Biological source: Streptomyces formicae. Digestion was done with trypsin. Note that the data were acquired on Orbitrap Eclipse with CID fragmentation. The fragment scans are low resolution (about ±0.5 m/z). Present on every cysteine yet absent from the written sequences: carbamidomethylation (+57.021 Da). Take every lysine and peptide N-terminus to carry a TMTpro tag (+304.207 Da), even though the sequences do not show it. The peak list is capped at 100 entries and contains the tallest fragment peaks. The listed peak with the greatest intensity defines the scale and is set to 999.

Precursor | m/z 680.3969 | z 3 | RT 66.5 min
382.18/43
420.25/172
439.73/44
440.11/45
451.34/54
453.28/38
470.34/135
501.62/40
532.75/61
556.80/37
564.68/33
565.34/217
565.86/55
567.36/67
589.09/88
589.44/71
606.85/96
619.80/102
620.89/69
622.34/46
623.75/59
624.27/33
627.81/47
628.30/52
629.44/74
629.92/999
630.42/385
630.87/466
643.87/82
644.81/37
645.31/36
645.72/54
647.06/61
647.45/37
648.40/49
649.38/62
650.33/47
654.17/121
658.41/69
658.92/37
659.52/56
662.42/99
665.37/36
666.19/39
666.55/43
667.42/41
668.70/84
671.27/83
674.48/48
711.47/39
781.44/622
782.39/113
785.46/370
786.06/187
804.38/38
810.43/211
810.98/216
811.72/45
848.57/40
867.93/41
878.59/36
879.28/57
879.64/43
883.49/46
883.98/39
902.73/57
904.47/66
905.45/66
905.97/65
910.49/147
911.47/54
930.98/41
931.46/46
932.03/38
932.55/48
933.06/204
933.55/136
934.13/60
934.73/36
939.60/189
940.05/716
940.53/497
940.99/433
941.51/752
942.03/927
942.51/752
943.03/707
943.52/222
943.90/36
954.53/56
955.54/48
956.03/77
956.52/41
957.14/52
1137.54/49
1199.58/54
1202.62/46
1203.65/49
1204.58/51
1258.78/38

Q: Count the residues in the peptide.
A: Residue count: 12.

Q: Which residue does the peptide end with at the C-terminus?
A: Arginine [R].

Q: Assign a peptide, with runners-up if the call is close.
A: DFVDEQVKPVVR
Match probability: 0.99

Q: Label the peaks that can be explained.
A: b1 at 420.25 | y4 at 470.34 | y7(2+) at 565.34 | b2 at 567.36 | y8(2+) at 629.92 | b3 at 666.55 | b4 at 781.44 | b4 M+1 at 782.39 | b8(2+) at 785.46 | y11(2+) at 810.98 | y5 at 902.73 | b5 at 910.49 | b5 M+1 at 911.47 | b11(2+) at 933.06 | b7 at 1137.54 | y8 at 1258.78

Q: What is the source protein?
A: Butyryl-CoA dehydrogenase (KY5_1013, A0A291Q2Q9), residues 20 to 31.